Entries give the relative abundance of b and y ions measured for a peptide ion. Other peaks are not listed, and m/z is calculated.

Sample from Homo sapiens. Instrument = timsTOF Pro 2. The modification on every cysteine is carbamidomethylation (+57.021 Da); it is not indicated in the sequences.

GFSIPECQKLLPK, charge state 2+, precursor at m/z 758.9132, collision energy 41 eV
205.097 25 b(2)
244.166 50 y(2)
292.129 52 b(3)
357.250 38 y(3)
470.334 57 y(4)
598.429 19 y(5)
726.487 38 y(6)
1047.493 27 b(9)
1112.613 100 y(9)
1160.577 40 b(10)
1225.697 10 y(10)
1273.661 18 b(11)
1312.729 35 y(11)

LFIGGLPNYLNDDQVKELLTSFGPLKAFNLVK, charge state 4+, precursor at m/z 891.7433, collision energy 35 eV
261.160 100 b(2)
374.244 48 b(3)
431.265 38 b(4)
488.287 62 b(5)
515.326 40 y(9)++
601.371 91 b(6)
617.371 50 y(11)++
620.377 24 y(5)
711.411 59 y(13)++
889.017 12 y(16)++
1066.628 51 y(19)++
1086.667 25 y(10)
1238.676 37 y(22)++
1433.771 12 y(25)++
1534.899 25 y(14)

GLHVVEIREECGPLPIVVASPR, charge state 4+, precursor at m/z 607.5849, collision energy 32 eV
308.172 47 b(3)
359.204 25 y(3)
407.240 71 b(4)
419.761 66 y(8)++
430.241 27 y(4)
506.309 28 b(5)
529.309 100 y(5)
628.378 81 y(6)
635.351 55 b(6)
661.830 41 b(11)++
690.340 64 b(12)++
738.867 47 b(13)++
741.462 12 y(7)
795.409 52 b(14)++
838.515 41 y(8)
843.935 11 b(15)++
900.477 27 b(16)++
951.599 10 y(9)

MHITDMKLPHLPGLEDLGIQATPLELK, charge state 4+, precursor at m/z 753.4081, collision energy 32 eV
269.107 11 b(2)
300.192 50 y(5)++
389.239 27 y(3)
429.204 100 b(7)++
450.263 37 y(8)++
483.238 22 b(4)
485.746 10 b(8)++
502.324 40 y(4)
506.806 64 y(9)++
535.316 26 y(10)++
591.858 36 y(11)++
598.265 35 b(5)
599.376 21 y(5)
602.802 78 b(10)++
659.344 36 b(11)++
700.424 47 y(6)
729.306 37 b(6)
736.381 23 b(13)++
771.461 41 y(7)
792.923 36 b(14)++
857.444 33 b(15)++
899.520 87 y(8)
914.958 25 b(16)++
971.500 42 b(17)++
1000.011 48 b(18)++
1012.604 11 y(9)
1056.553 53 b(19)++
1069.625 40 y(10)
1120.582 41 b(20)++
1206.624 24 b(22)++
1207.180 10 y(22)++
1317.681 25 b(11)

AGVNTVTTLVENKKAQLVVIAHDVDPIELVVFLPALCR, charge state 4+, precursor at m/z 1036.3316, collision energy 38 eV
308.665 27 y(5)++
335.150 48 y(2)
443.225 5 b(5)
488.276 22 y(8)++
519.271 22 y(4)
542.293 23 b(6)
616.324 100 y(5)
658.873 33 y(11)++
729.408 38 y(6)
763.942 29 y(13)++
821.455 19 y(14)++
876.476 22 y(7)
975.544 62 y(8)
1074.613 6 y(9)
1075.631 25 b(21)++
1138.627 20 y(20)++
1251.208 14 b(24)++
1308.721 6 b(25)++
1308.733 8 y(23)++
1316.740 22 y(11)
1413.790 5 b(27)++
1478.311 5 b(28)++
1534.853 6 b(29)++
1584.387 11 b(30)++
1633.922 24 b(31)++

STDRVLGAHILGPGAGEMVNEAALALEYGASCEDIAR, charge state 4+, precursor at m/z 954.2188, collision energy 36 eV
246.156 75 y(2)
474.267 100 y(4)
571.251 71 y(10)++
582.330 43 b(11)++
603.310 38 y(5)
610.841 22 b(12)++
635.772 48 y(11)++
763.340 19 y(6)
850.372 60 y(7)
978.431 83 y(9)
1088.544 16 b(22)++
1124.063 16 b(23)++
1141.494 46 y(10)
1180.605 17 b(24)++
1216.124 33 b(25)++
1482.748 70 b(30)++

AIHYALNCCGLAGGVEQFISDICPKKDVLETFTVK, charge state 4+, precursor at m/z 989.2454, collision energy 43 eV
298.176 24 y(5)++
419.239 25 y(7)++
472.226 54 b(8)++
485.251 44 b(4)
494.297 42 y(4)
552.242 64 b(9)++
556.288 49 b(5)
580.752 71 b(10)++
590.335 26 y(10)++
595.345 63 y(5)
637.294 48 b(11)++
669.372 12 b(6)
672.813 42 b(12)++
701.324 27 b(13)++
702.909 44 y(12)++
729.834 56 b(14)++
779.369 40 b(15)++
783.415 52 b(7)
839.466 63 y(14)++
896.979 48 y(15)++
940.495 33 y(16)++
943.445 40 b(8)
981.453 25 b(18)++
997.037 27 y(17)++
1051.567 29 y(9)
1070.572 94 y(18)++
1134.601 16 y(19)++
1139.025 34 b(21)++
1160.498 27 b(10)
1199.122 24 y(20)++
1248.656 24 y(21)++
1273.582 40 b(11)
1275.582 11 b(23)++
1277.167 67 y(22)++
1305.678 52 y(23)++
1341.196 100 y(24)++
1344.619 11 b(12)
1557.730 15 b(15)

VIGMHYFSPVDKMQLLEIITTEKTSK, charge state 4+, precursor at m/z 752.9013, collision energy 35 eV
213.160 47 b(2)
270.181 47 b(3)
397.716 30 y(7)++
401.222 9 b(4)
454.258 100 y(8)++
463.287 27 y(4)
510.800 34 y(9)++
538.281 18 b(5)
575.322 18 y(10)++
592.330 10 y(5)
623.800 26 b(11)++
687.847 9 b(12)++
693.378 39 y(6)
752.435 28 y(13)++
794.425 92 y(7)
817.397 57 b(14)++
848.412 13 b(7)
873.939 21 b(15)++
907.509 38 y(8)
930.481 32 b(16)++
935.444 45 b(8)
939.516 38 y(16)++
989.050 31 y(17)++
995.002 33 b(17)++
1020.594 34 y(9)
1037.577 29 y(18)++
1051.544 44 b(18)++
1131.566 9 b(10)
1149.636 42 y(10)
1246.593 22 b(11)
1374.688 21 b(12)

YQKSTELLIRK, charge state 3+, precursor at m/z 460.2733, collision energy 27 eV
292.129 22 b(2)
303.214 37 y(2)
321.737 6 y(5)++
416.298 98 y(3)
420.224 5 b(3)
425.719 12 b(7)++
480.298 45 y(8)++
482.261 41 b(8)++
507.256 13 b(4)
529.382 100 y(4)
544.345 16 y(9)++
608.304 12 b(5)
608.375 18 y(10)++
642.466 91 y(5)
737.346 24 b(6)
771.509 17 y(6)
850.430 14 b(7)
872.556 23 y(7)
959.588 29 y(8)